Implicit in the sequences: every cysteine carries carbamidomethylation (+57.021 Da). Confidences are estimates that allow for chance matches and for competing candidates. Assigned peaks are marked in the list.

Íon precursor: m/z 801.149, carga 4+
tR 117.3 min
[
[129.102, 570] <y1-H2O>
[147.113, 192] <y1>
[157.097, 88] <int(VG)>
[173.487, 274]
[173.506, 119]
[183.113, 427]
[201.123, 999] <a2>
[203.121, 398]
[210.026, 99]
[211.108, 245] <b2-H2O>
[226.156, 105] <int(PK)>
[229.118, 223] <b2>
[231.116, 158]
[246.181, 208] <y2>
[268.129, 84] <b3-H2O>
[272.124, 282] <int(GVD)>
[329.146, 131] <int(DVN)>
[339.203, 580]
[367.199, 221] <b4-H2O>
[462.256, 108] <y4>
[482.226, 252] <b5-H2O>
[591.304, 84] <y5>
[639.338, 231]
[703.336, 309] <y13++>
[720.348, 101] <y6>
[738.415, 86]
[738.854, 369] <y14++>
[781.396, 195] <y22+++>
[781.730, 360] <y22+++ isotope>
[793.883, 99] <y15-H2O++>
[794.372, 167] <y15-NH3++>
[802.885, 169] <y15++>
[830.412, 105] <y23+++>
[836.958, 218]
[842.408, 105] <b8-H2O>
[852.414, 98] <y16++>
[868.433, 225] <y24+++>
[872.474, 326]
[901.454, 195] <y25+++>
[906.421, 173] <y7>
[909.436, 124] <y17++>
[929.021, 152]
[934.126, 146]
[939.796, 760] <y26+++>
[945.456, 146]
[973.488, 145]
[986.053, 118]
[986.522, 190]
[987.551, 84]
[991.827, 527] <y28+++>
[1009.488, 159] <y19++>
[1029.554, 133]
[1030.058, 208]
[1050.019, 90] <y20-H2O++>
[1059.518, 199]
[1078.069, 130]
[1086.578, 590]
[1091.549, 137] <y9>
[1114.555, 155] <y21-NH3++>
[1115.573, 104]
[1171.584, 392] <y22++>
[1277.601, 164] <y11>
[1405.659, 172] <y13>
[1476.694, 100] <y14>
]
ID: EVGVDVNFPKVEANVQAGAGEGKWEESEVK (0.99)
Intensity explained: 64%
Bond coverage: 20 of 29
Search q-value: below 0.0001
Protein: AHNAK nucleoprotein (Ahnak, E9Q616)
Position in protein: 5450-5479
Order taken from the database: E1-V2, G3-V4, P9-V11, E12-A13, G18-A19, G20-E21, G22-K23, S27-E28

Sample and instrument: The sample was obtained from Mus musculus. The sample was digested using trypsin. Fragmentation: HCD; instrument: Orbitrap Fusion Lumos.